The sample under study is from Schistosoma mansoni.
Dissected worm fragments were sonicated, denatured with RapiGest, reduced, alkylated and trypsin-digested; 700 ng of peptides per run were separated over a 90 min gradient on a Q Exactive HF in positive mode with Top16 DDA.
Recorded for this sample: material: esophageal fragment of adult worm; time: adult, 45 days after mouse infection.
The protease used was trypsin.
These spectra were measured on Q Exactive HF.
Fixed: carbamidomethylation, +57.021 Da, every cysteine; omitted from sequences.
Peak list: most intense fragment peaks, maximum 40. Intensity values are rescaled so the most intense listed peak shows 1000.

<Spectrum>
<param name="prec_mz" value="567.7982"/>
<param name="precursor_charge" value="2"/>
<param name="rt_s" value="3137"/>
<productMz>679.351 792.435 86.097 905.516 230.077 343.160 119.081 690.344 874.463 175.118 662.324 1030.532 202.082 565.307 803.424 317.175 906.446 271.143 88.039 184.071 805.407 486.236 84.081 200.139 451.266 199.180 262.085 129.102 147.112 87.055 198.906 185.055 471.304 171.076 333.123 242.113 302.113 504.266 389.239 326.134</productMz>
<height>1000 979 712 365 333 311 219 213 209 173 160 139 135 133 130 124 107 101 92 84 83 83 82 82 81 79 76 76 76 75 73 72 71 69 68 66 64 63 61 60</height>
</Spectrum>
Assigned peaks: [(175.118, "y1"), (451.266, "y3"), (565.307, "y4"), (679.351, "y5"), (792.435, "y6"), (905.516, "y7"), (230.077, "b2"), (343.160, "b3"), (662.324, "y5-NH3"), (326.134, "b3-NH3"), (87.055, "a1"), (202.082, "a2"), (86.097, "imm L/I"), (88.039, "imm D")]
ID: NDLINNYLR (prob. 99%)
Formula: C49H79N15O16
Monoisotopic mass: 1133.5829 Da
Bond coverage: 6 of 8
Source protein: Neuropeptide F (NPF, Q7Z157)
Looks chimeric with: TCALWDIEK/2 at m/z 568.28, with y1 147.112, b2 262.085, b3 333.123, y3 389.239, y4 504.266, y5 690.344, y6 803.424, y7 874.463